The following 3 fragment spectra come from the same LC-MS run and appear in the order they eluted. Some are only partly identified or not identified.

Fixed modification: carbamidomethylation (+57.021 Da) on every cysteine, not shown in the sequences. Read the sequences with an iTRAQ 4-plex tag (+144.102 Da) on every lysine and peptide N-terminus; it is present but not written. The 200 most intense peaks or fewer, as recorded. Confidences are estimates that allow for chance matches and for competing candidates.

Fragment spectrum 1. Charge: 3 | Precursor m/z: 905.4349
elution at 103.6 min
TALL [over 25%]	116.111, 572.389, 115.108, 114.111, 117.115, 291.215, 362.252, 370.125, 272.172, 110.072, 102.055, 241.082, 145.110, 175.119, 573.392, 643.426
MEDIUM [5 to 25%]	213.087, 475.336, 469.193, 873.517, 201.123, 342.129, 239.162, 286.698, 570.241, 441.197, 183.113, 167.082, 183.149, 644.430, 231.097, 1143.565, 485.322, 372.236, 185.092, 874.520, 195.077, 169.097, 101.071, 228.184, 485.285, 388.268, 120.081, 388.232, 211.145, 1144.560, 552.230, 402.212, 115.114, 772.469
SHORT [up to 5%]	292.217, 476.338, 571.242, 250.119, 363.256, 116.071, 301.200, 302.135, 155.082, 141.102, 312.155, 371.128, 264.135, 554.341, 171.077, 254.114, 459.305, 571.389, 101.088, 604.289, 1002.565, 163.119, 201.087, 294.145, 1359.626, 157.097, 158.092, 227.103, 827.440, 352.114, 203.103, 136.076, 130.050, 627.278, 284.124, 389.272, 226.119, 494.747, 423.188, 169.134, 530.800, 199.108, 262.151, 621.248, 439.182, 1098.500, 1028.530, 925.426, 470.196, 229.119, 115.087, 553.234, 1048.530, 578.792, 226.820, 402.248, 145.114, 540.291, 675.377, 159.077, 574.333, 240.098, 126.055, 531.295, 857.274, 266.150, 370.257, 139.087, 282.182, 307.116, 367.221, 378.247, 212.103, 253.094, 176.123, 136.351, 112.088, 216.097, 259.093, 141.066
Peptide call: none found

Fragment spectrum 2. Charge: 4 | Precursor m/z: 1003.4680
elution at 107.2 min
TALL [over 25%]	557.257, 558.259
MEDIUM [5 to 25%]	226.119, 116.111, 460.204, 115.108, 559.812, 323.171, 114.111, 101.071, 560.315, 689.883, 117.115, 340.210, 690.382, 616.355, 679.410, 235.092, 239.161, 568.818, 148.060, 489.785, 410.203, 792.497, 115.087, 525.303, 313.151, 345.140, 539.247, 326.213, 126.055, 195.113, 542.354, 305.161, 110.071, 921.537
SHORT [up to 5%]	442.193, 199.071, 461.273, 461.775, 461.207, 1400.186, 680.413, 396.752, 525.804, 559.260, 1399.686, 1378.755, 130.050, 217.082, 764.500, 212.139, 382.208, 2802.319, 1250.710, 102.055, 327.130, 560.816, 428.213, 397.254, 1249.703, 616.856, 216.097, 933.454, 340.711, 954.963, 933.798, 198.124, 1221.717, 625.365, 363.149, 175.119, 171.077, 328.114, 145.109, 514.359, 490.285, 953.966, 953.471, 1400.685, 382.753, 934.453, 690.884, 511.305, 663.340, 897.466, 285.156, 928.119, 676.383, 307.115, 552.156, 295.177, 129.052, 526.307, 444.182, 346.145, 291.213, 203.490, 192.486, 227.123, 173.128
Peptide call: unidentified

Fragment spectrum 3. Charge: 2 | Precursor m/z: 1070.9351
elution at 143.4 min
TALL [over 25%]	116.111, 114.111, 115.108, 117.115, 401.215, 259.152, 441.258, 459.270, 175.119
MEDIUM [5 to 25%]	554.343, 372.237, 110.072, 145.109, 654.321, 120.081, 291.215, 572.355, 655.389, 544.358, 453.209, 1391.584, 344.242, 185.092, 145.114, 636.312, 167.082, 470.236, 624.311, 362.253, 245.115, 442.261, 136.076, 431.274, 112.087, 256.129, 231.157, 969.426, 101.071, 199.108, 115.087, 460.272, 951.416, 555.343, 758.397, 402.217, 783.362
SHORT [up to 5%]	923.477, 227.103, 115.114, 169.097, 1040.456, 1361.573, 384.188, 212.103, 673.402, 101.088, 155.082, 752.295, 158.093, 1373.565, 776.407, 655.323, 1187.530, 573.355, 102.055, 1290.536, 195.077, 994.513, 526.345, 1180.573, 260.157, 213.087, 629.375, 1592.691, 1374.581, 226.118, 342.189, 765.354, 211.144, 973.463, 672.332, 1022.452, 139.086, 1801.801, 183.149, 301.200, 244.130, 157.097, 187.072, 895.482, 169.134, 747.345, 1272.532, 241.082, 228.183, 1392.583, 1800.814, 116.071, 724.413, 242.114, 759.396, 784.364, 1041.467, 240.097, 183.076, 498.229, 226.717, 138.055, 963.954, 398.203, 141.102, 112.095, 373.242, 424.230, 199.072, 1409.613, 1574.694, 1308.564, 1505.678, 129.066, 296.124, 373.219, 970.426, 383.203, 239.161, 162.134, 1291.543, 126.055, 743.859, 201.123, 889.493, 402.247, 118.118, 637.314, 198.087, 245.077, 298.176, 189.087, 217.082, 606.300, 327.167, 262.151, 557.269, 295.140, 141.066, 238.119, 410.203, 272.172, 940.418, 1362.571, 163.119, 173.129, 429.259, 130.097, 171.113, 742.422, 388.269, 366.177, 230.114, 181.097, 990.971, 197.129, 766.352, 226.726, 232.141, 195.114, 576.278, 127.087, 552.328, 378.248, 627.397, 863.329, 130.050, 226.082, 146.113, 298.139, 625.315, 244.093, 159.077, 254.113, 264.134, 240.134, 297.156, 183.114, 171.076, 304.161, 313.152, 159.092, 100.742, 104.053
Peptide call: not identified

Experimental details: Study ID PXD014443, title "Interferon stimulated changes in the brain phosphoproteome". The material is from Mus musculus. Experimental condition: material: primary astrocytes; extract: singly phosphorylated peptides; fraction: 2. Protease: trypsin. Instrument used: Q Exactive.